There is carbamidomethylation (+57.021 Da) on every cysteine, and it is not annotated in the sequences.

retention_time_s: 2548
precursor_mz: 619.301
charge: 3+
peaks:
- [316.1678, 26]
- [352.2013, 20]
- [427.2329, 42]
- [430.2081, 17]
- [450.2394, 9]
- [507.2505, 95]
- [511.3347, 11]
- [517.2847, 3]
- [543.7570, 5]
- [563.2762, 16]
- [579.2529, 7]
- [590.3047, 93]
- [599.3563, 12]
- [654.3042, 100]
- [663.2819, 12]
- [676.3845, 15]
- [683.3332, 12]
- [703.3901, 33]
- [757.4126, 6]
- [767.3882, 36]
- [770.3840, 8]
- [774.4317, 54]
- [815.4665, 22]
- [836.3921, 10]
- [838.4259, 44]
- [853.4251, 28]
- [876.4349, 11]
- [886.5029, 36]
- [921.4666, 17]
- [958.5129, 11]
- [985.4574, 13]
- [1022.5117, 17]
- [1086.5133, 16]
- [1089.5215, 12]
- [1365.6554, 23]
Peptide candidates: {"LNDQWLTM(ox)ALM(ox)GGFAR": "90%"}
Formula: C81H126N22O24S2 | Calculated mass: 1854.8757 Da | Explained intensity: 52% | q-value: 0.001 | From protein: ATP synthase epsilon chain, chloroplastic (atpE, A0A8F5S2E9) | Observed mass: 1854.881 Da | Stretches of unproven order: L1-L6, M11-R16
Explained peaks:
654.3042: y6
590.3047: y6-CH4SO
774.4317: y8-CH4SO
838.4259: y8
767.3882: y7
703.3901: y7-CH4SO
853.4251: b7-H2O
1022.5117: y10-CH4SO
921.4666: y9-CH4SO
1086.5133: y10
985.4574: y9
770.3840: b6
543.7570: y10^2

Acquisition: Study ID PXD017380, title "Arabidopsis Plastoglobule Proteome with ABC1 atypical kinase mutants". Species: Arabidopsis thaliana. Sample conditions: strain: Col-0; time: 2.5 weeks growth; medium: soil, 16 hour photoperiod. enzyme=trypsin. Mass spectrometer: Q Exactive.